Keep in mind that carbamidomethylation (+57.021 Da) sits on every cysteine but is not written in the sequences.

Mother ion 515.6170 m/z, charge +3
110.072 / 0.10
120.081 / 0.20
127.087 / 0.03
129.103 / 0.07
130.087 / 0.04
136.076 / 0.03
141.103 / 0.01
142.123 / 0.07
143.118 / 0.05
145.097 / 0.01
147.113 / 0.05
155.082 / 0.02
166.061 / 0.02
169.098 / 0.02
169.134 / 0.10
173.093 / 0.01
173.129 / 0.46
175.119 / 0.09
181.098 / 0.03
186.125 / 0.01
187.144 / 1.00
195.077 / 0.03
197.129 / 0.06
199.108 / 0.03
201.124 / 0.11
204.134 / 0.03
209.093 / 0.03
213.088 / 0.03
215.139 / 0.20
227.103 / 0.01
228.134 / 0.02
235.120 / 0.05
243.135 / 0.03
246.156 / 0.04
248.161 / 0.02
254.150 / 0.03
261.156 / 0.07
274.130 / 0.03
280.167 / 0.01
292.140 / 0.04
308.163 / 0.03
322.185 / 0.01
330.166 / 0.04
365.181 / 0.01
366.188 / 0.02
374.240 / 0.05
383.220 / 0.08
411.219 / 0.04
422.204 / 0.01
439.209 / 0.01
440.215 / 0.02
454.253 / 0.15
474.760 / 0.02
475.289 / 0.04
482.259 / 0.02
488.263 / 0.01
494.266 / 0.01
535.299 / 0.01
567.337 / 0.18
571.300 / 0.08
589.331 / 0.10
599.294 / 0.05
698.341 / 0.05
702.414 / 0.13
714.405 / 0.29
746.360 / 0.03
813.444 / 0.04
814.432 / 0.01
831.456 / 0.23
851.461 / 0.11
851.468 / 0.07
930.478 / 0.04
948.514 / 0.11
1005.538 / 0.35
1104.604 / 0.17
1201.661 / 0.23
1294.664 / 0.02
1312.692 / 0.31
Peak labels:
  175.119 y1 +R
  246.156 y2 +A
  383.220 y3 +H
  454.253 y4 +A
  567.337 y5 +L
  714.405 y6 +F
  851.461 y7 +H
  948.514 y8 +P
  474.760 y8^2
  1005.538 y9 +G
  1104.604 y10 +V
  1201.661 y11 +P
  215.139 b2 +TI
  366.188 y3-17
  1312.692 y12-18
  197.129 b2-18
  187.144 a2
  127.087 int. GP-28
  155.082 int. GP
  199.108 int. EP-28
  209.093 int. EP-18
  227.103 int. EP
  235.120 int. PH
  243.135 int. IE
  254.150 int. PVG
  292.140 int. GPH
  322.185 int. LAH
  439.209 int. GPHF
  488.263 int. PVGPH
  110.072 imm(H)
  120.081 imm(F)
Peptide matches:
1) TIEPVGPHFLAHAR (99%)
Modified residues: none
Molecular formula: C71H109N21O18
From protein: J domain-containing protein (BJF96_g3646, A0A2J8DTF0)
Protein positions: 37-50

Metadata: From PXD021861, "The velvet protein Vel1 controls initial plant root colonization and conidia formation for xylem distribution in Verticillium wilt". organism=Verticillium dahliae JR2. Digestion enzyme: trypsin. Measured on Q Exactive HF. Peaks come from MaxQuant's processed lists, in which most multiply charged fragments are given as 1+.